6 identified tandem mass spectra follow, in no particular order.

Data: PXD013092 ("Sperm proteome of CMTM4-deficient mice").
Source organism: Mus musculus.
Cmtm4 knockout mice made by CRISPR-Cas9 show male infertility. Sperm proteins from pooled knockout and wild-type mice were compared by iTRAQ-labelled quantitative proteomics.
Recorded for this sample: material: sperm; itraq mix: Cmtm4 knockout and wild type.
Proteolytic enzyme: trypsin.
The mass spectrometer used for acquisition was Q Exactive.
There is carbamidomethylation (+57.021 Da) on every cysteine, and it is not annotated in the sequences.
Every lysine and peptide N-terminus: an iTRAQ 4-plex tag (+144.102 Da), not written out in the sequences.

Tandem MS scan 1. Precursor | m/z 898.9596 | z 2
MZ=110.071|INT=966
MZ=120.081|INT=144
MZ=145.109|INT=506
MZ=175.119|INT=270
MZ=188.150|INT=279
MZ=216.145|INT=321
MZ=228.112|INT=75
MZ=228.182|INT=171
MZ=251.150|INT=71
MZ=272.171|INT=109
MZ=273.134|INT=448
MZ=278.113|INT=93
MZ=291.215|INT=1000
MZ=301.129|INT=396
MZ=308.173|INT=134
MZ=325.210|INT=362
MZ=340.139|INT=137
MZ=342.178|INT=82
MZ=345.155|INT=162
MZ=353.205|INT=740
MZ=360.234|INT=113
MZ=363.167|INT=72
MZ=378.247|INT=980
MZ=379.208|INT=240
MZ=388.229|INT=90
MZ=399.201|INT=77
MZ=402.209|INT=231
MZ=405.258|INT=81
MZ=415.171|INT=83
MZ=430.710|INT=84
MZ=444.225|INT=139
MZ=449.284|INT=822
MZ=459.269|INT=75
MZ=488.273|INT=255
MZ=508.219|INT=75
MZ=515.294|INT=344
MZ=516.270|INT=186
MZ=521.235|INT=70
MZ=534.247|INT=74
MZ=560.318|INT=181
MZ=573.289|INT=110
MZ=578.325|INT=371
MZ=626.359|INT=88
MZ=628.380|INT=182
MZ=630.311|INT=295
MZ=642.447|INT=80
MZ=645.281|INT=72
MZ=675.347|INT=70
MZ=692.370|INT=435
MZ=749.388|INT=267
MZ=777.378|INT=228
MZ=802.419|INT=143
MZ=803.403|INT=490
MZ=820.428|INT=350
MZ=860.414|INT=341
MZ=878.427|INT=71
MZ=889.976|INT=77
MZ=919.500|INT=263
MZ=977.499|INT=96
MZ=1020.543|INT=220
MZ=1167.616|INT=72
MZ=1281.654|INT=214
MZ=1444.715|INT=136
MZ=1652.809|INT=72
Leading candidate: AHYGGFTVQNEASK
ID confidence: firm, 99%
Molecular formula: C74[13C]6H121N21[15N]2O24; Protein match: Fibrinogen beta chain (Fgb, Q8K0E8)
Assignments: 110.071 [imm. H], 120.081 [imm. F], 145.109 [whole tag], 188.150 [a1], 216.145 [b1], 273.134 [internal HY-CO], 278.113 [internal YGG], 291.215 [y1], 301.129 [internal HY], 325.210 [a2], 342.178 [internal VQN], 353.205 [b2], 360.234 [y2-H2O], 363.167 [internal GGFT], 378.247 [y2], 415.171 [internal HYGG], 430.710 [b7-H2O 2+], 449.284 [y3], 488.273 [a3], 516.270 [b3], 560.318 [y4-H2O], 573.289 [b4], 578.325 [y4], 630.311 [b5], 675.347 [y5-NH3], 692.370 [y5], 749.388 [a6], 777.378 [b6], 802.419 [y6-H2O], 803.403 [y6-NH3], 820.428 [y6], 860.414 [b7-H2O], 878.427 [b7], 919.500 [y7], 977.499 [b8], 1020.543 [y8], 1167.616 [y9], 1281.654 [y11], 1444.715 [y12]

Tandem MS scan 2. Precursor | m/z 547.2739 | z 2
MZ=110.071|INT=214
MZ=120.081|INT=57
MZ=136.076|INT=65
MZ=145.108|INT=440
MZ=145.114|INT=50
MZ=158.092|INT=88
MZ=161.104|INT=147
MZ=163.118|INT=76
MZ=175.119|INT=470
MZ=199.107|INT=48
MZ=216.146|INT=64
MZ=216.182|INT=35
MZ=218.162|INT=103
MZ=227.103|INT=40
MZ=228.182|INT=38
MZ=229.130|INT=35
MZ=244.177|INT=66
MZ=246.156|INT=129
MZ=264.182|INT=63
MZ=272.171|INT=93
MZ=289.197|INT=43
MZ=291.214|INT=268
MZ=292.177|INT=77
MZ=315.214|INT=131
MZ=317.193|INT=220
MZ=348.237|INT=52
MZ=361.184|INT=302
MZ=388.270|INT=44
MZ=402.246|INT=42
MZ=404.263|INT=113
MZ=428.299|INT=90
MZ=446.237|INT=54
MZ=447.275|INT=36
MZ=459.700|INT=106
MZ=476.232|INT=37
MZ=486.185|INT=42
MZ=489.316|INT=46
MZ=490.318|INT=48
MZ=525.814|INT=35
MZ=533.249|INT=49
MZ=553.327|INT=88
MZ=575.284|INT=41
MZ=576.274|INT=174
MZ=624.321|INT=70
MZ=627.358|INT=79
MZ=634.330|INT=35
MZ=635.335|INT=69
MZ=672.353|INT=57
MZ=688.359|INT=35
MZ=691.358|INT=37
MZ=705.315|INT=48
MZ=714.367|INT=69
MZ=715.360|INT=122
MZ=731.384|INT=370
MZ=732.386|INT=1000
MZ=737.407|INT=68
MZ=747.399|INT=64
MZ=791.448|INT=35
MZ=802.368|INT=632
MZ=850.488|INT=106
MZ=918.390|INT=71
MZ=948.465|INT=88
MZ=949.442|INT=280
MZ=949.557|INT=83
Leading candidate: FPESGDAAR
ID confidence: firm, 99%
Molecular formula: C44[13C]3H72N13[15N]O16; Protein match: Beta-1,3-galactosyl-O-glycosyl-glycoprotein beta-1,6-N-acetylglucosaminyltransferase 4 (Gcnt4, E9Q649)
Assignments: 120.081 [imm. F], 145.108 [whole tag], 158.092 [y1-NH3], 175.119 [y1], 229.130 [y2-NH3], 246.156 [y2], 264.182 [a1], 292.177 [b1], 317.193 [y3], 486.185 [internal PESGD], 576.274 [y6], 705.315 [y7], 802.368 [y8]

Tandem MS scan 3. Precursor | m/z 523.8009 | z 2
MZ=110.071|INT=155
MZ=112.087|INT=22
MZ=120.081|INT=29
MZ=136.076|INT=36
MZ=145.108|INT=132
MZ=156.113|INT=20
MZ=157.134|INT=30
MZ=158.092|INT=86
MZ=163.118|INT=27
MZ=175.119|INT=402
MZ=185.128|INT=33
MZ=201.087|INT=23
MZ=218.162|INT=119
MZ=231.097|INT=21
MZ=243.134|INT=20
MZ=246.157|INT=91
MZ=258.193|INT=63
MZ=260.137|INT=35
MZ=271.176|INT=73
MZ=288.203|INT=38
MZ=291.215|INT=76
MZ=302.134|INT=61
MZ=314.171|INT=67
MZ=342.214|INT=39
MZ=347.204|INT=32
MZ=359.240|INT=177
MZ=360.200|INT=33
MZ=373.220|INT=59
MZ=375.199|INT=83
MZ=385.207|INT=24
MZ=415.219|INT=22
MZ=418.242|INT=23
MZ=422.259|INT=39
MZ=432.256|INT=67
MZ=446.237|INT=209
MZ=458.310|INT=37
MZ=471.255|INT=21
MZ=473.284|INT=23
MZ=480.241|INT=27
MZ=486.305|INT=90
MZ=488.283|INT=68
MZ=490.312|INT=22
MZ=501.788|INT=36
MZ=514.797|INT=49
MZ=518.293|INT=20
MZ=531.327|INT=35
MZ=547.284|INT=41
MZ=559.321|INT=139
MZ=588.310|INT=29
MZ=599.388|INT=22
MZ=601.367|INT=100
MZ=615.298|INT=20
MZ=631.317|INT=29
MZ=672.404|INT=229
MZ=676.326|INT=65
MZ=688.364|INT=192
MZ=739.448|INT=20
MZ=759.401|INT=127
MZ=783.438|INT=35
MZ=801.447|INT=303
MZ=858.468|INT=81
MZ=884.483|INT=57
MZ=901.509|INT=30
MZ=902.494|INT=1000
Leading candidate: TEALEALR
ID confidence: firm, 99%
Molecular formula: C42[13C]3H79N12[15N]O15; Protein match: Golgin subfamily A member 5 (Golga5, Q9QYE6)
Assignments: 112.087 [imm. R-NH3], 145.108 [whole tag], 157.134 [internal AL-CO], 158.092 [y1-NH3], 175.119 [y1], 185.128 [internal AL], 201.087 [internal EA], 218.162 [a1], 243.134 [internal LE], 246.157 [b1], 271.176 [y2-NH3], 288.203 [y2], 314.171 [internal EAL], 342.214 [y3-NH3], 347.204 [a2], 359.240 [y3], 375.199 [b2], 385.207 [internal ALEA], 418.242 [a3], 446.237 [b3], 471.255 [y4-NH3], 488.283 [y4], 514.797 [p-H2O 2+], 531.327 [a4], 559.321 [b4], 601.367 [y5], 672.404 [y6], 688.364 [b5], 759.401 [b6], 783.438 [y7-H2O], 801.447 [y7]

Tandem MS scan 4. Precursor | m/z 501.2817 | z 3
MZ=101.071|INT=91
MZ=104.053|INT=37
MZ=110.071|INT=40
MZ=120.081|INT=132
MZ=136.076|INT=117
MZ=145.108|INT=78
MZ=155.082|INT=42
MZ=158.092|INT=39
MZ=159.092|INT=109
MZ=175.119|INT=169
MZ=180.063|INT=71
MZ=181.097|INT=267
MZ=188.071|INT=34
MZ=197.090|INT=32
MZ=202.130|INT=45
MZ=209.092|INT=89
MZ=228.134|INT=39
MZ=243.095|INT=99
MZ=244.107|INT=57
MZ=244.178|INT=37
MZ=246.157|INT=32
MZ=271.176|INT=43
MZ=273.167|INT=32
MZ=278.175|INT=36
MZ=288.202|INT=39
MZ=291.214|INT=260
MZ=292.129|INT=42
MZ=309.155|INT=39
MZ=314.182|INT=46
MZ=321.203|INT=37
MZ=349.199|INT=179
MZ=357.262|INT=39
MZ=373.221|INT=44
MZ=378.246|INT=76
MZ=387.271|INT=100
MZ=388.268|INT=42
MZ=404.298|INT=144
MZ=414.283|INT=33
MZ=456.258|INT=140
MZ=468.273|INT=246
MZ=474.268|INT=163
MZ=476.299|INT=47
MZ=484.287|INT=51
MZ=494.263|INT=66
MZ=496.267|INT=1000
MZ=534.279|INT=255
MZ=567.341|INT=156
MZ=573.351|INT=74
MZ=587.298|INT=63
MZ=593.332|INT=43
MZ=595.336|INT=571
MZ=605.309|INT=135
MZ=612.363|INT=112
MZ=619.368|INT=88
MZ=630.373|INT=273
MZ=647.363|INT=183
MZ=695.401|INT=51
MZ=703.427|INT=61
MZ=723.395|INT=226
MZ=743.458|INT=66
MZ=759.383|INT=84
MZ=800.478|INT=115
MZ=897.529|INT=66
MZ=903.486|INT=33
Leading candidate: VETMPGLGWVLR
ID confidence: firm, 99%
Molecular formula: C66[13C]3H112N17[15N]O17S; Protein match: Protein O-linked-mannose beta-1,2-N-acetylglucosaminyltransferase 1 (Pomgnt1, Q91X88)
Assignments: 104.053 [imm. M], 145.108 [whole tag], 158.092 [y1-NH3], 159.092 [imm. W], 175.119 [y1], 228.134 [internal GLG], 244.178 [b1], 271.176 [y2-NH3], 288.202 [y2], 373.221 [b2], 387.271 [y3], 456.258 [b3-H2O], 474.268 [b3], 573.351 [y4], 587.298 [b4-H2O], 605.309 [b4], 630.373 [y5], 743.458 [y6], 759.383 [b6], 800.478 [y7], 897.529 [y8]

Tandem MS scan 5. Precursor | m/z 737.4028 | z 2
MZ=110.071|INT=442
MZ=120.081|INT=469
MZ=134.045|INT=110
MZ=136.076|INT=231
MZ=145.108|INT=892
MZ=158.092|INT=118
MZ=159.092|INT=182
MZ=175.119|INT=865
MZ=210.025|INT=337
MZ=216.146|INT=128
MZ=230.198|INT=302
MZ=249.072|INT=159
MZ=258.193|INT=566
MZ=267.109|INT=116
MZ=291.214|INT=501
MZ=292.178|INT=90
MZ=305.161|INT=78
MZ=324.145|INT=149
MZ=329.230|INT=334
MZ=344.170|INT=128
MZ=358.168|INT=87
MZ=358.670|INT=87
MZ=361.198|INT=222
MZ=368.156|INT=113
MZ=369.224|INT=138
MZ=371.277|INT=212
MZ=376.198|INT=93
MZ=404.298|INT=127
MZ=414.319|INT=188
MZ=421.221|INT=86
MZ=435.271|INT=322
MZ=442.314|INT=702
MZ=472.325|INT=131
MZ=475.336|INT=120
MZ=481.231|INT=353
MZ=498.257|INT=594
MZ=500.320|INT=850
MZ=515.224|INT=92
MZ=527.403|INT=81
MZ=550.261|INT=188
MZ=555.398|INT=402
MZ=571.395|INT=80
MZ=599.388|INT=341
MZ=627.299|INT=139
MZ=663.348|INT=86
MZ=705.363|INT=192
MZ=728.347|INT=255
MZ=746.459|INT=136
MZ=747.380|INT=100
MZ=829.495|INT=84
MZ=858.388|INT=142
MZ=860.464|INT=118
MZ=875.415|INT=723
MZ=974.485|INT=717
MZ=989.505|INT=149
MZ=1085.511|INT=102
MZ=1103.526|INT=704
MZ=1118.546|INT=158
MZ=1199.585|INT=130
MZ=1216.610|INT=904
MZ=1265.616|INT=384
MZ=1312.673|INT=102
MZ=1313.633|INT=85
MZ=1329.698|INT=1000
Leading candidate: LLEVFTEHWR
ID confidence: firm, 99%
Molecular formula: C67[13C]3H104N17[15N]O17; Protein match: Golgi-specific brefeldin A-resistance guanine nucleotide exchange factor 1 (Gbf1, Q6DFZ1)
Assignments: 110.071 [imm. H], 120.081 [imm. F], 145.108 [whole tag], 158.092 [y1-NH3], 159.092 [imm. W], 175.119 [y1], 230.198 [a1], 258.193 [b1], 267.109 [internal EH], 324.145 [internal HW], 344.170 [y2-NH3], 361.198 [y2], 368.156 [internal TEH], 371.277 [b2], 472.325 [a3], 481.231 [y3-NH3], 498.257 [y3], 500.320 [b3], 515.224 [internal FTEH], 571.395 [a4], 599.388 [b4], 627.299 [y4], 728.347 [y5], 746.459 [b5], 829.495 [b6-H2O], 858.388 [y6-NH3], 875.415 [y6], 974.485 [y7], 1085.511 [y8-H2O], 1103.526 [y8], 1199.585 [y9-NH3], 1216.610 [y9]

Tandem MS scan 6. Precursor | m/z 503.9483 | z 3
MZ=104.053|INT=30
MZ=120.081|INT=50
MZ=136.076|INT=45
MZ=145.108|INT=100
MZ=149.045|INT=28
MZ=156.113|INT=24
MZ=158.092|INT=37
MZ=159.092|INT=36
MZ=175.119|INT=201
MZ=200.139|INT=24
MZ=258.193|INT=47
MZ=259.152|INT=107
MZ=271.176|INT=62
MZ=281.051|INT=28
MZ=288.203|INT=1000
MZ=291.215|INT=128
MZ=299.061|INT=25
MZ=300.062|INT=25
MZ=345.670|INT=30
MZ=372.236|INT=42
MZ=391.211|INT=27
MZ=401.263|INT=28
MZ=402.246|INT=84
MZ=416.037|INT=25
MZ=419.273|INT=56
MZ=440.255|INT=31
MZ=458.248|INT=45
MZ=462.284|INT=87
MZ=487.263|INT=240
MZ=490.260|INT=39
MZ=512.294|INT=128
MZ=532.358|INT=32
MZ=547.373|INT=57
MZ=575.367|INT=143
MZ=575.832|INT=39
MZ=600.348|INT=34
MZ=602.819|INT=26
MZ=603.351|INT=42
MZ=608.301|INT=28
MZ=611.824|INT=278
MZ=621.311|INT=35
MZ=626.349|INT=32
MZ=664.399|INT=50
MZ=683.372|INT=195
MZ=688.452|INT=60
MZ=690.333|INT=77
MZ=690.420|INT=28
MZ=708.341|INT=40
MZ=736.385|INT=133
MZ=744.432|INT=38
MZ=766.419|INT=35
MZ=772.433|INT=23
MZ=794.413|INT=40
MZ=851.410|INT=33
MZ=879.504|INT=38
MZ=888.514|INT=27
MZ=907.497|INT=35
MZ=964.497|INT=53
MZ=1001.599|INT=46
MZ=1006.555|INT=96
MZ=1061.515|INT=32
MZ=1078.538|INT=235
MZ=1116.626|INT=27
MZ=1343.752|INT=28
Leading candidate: NLTMFISRDIR
ID confidence: good, 90%
Molecular formula: C63[13C]3H112N19[15N]O18S; Protein match: Phosphatidylinositol-glycan-specific phospholipase D (Gpld1, O70362)
Assignments: 104.053 [imm. M], 120.081 [imm. F], 145.108 [whole tag], 158.092 [y1-NH3], 175.119 [y1], 259.152 [b1], 271.176 [y2-NH3], 288.203 [y2], 372.236 [b2], 602.819 [b9-H2O 2+], 611.824 [b9 2+], 626.349 [y10 2+]